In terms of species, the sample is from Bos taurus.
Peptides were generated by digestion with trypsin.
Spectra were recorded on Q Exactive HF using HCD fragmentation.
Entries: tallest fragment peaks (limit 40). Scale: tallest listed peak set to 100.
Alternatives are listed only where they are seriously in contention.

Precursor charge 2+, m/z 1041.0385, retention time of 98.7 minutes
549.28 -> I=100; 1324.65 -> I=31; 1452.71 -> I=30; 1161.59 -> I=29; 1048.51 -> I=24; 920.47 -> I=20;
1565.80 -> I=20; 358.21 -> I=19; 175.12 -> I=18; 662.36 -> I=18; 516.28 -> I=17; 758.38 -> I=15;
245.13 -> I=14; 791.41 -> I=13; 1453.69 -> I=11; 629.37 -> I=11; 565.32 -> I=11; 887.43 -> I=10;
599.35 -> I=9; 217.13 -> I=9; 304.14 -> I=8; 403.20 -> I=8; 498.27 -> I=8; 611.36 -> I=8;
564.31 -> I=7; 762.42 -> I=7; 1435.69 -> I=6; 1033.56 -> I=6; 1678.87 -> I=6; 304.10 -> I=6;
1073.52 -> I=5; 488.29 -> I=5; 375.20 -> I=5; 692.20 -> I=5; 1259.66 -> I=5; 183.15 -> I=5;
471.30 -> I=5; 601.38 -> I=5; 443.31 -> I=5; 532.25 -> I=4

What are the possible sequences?
ASPFLLQYIQEEIPNYR, 99%

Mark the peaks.
y4 at 549.28; y10 at 1324.65; y11 at 1452.71; y9 at 1161.59; y8 at 1048.51; b8 at 920.47; y12 at 1565.80; int. PFL at 358.21; y1 at 175.12; y5 at 662.36; b5 at 516.28; int. PF at 245.13; y6 at 791.41; b6 at 629.37; int. PFLLQ at 599.35; int. PF-CO at 217.13; b4 at 403.20; b5-H2O at 498.27; b6-H2O at 611.36; int. PFLLQY at 762.42; y11-NH3 at 1435.69; b9 at 1033.56; y13 at 1678.87; a5 at 488.29; a4 at 375.20; int. PFLL at 471.30; a6 at 601.38; y4-NH3 at 532.25

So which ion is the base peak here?
m/z 549.28 corresponds to y4, i.e. the last 4 residues (PNYR), charge 1+.

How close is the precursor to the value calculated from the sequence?
That is an error of -0.2 ppm, since the calculated m/z is 1041.0387.

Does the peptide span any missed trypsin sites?
Missed cleavages: none.

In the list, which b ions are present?
b4, b5, b6, b8 and b9.